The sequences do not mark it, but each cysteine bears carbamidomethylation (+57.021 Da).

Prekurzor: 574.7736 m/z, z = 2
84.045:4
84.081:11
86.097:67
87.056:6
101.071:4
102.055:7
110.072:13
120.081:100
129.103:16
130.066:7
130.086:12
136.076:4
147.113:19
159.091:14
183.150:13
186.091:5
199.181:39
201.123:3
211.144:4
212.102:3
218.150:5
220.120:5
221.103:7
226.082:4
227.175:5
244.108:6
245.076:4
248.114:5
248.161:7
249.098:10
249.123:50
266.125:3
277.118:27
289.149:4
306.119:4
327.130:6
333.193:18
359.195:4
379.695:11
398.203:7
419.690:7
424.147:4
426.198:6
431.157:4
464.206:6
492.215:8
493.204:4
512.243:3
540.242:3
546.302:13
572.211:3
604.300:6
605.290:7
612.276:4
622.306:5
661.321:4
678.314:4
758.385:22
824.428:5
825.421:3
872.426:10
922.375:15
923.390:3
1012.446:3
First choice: FENPDGGVWK
Posterior probability: 0.99
Other contenders: -
Molecular formula: C53H73N13O16
Monoisotopic mass: 1147.5298 Da
Matched intensity: 51%
Protein match: Alpha-mannosidase (aman-2, Q2PJ74)
Residues: 154-163
Observed mass: 1147.533 Da
Identified fragments: E-H2O immonium (84.045), K-NH3 immonium (84.081), N immonium (87.056), E immonium (102.055), F immonium (120.081), y1-H2O (129.103), y1-NH3 (130.086), y1 (147.113), W immonium (159.091), internal NP (212.102), a2 (249.123), b2 (277.118), internal NPD (327.130), y2 (333.193), y7²⁺ (379.695), internal PDGGV (426.198), y5 (546.302), internal PDGGVW (612.276), y7 (758.385), y8 (872.426)

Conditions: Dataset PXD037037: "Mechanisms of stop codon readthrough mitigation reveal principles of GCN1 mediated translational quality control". The study covers Caenorhabditis elegans and Homo sapiens. Cleavage enzyme: trypsin. Run on Q Exactive HF, fragmented with HCD.